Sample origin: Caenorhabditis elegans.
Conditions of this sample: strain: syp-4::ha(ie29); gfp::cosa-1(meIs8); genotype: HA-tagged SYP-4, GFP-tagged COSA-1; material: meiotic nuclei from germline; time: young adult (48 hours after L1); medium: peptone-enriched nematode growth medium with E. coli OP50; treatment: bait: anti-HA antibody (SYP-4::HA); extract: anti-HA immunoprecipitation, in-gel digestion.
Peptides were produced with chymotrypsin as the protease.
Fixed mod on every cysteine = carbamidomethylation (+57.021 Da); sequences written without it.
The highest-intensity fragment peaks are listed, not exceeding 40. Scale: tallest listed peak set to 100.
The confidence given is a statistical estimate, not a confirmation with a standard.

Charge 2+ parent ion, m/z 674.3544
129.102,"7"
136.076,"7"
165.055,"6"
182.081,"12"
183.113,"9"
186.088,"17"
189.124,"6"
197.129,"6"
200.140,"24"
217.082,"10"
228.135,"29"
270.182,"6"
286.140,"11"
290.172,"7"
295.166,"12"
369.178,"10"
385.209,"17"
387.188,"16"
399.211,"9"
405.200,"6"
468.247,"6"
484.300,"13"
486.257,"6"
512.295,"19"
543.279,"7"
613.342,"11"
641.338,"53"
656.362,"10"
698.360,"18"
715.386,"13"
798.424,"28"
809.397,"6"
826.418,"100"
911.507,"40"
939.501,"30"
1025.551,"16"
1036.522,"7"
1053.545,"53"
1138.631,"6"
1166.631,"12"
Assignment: RNQLEGQINLY, probability 0.99
PTMs: none | Monoisotopic mass: 1346.6943 Da | Mass error: -0.0 ppm | Share of listed intensity explained: 77% | Backbone bonds with an ion: 8 of 10 | Protein: Bifunctional glyoxylate cycle protein (icl-1, Q10663) | Residues: 561-571
Peaks accounted for:
  136.076 imm Y
  182.081 y1
  186.088 int GQ
  200.140 int IN-CO
  228.135 int IN
  295.166 y2
  399.211 b3
  405.200 b7-NH3 2+
  484.300 a4
  512.295 b4
  613.342 a5
  641.338 b5
  698.360 b6
  798.424 a7
  809.397 b7-NH3
  826.418 b7
  911.507 a8
  939.501 b8
  1025.551 a9
  1036.522 b9-NH3
  1053.545 b9
  1138.631 a10
  1166.631 b10